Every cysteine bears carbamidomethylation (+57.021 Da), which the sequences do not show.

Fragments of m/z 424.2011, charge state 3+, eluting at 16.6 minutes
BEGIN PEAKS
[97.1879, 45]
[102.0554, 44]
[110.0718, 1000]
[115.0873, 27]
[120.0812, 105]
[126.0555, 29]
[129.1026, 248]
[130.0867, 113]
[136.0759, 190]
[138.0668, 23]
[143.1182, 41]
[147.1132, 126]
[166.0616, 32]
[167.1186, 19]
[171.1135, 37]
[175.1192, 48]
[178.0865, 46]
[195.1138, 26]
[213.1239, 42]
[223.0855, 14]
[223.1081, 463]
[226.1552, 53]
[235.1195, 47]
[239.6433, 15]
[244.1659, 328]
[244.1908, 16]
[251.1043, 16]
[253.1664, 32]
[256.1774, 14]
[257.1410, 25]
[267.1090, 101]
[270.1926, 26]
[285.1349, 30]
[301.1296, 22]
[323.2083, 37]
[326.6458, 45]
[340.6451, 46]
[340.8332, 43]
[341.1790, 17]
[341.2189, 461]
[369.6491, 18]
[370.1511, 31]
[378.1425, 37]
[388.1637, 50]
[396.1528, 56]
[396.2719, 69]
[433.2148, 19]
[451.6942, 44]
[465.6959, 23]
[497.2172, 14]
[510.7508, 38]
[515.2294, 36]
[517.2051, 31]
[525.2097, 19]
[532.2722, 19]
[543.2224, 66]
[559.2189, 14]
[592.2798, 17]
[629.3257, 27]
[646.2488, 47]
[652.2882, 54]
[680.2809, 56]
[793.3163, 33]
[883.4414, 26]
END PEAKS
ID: SYHEEFHPPK (very strong)
Elemental formula: C59H79N15O17
Monoisotopic mass: 1269.5778 Da
Mass error: +2.9 ppm
Explained intensity: 82%
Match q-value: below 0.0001
Precursor neutral mass: 1269.581 Da
Order taken from the database: none
Matched peaks:
147.1132  y1
244.1659  y2
341.2189  y3
171.1135  y3^2
239.6433  y4^2
883.4414  y7
510.7508  y8^2
340.8332  y8^3
592.2798  y9^2
251.1043  b2
388.1637  b3
517.2051  b4
646.2488  b5
793.3163  b6
465.6959  b7^2
129.1026  y1-H2O
130.0867  y1-NH3
226.1552  y2-H2O
323.2083  y3-H2O
433.2148  y7-H2O^2
370.1511  b3-H2O
223.1081  a2
167.1186  PP-CO internal
195.1138  PP internal
235.1195  HP internal
257.1410  FH-CO internal
267.1090  HE internal
285.1349  FH internal
301.1296  YH internal
378.1425  HEE-H2O internal
396.1528  HEE internal
543.2224  HEEF internal
559.2189  YHEE internal
102.0554  imm E
110.0718  imm H
120.0812  imm F
136.0759  imm Y

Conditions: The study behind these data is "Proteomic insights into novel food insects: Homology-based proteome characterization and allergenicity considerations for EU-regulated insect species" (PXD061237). Conditions of this sample: material: dried whole insect powder. Proteins were subjected to digestion with trypsin. Analysis was carried out on Q Exactive HF.